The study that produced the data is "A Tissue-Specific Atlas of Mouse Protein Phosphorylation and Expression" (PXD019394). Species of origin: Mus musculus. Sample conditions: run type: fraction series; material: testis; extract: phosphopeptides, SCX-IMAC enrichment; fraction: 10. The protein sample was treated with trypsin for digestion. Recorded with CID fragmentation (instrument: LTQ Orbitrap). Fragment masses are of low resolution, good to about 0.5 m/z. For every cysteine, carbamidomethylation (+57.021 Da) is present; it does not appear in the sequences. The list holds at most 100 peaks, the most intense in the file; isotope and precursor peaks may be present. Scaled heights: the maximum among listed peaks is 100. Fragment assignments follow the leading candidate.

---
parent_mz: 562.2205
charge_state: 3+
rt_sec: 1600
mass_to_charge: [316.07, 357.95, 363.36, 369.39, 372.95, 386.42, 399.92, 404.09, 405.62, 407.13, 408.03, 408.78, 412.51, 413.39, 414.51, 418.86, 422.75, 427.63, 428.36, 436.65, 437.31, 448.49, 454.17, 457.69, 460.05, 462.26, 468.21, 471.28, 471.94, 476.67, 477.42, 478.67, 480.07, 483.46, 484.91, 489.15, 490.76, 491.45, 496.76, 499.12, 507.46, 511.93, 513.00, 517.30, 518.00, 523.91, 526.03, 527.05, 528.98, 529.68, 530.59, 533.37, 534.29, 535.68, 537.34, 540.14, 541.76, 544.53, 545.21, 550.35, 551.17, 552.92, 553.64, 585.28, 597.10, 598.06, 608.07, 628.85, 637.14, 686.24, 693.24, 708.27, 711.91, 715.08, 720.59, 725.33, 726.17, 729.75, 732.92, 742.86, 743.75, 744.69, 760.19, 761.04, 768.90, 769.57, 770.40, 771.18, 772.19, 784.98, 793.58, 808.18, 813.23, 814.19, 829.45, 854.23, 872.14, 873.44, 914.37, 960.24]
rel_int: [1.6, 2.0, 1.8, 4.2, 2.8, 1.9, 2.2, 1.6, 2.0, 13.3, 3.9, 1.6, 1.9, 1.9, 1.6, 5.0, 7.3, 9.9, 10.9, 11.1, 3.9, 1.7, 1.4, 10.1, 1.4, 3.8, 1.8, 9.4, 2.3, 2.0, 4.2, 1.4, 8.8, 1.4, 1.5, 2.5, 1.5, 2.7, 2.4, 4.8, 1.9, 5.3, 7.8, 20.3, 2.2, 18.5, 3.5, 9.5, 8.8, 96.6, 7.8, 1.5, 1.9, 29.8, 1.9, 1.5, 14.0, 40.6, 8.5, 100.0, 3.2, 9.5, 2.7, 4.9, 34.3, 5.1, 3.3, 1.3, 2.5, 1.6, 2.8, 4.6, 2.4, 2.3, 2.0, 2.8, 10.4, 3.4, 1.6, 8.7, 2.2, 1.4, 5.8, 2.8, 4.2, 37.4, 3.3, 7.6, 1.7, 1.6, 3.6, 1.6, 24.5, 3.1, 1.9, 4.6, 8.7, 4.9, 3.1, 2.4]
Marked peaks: 597.10 is y5, 726.17 is y6, 813.23 is y7, 407.13 is y7^2, 457.69 is y8^2, 550.35 is y9^2, 585.28 is b6, 771.18 is b7, 872.14 is b8, 436.65 is b8^2, 480.07 is b9^2, 544.53 is b10^2, 769.57 is b14^2, 499.12 is y5-H3PO4, 541.76 is y9-H2O^2, 854.23 is b8-H2O, 427.63 is b8-H2O^2, 471.28 is b9-H2O^2, 535.68 is b10-H2O^2, 529.68 is precursor-H3PO4^3, 598.06 is y5 13C, 772.19 is b7 13C, 814.19 is y7 13C
Call: SDHSGTWTSEGS(ph)PEK (98%)
Mods: phosphorylation on S12
Formula: C66H98N19O31P
Calculated monoisotopic mass: 1683.6414 Da
Share of listed intensity explained: 63%
Bonds covered: 6 of 14
Neutral mass: 1683.640 Da
Order taken from the database: S1-T6, G11-E14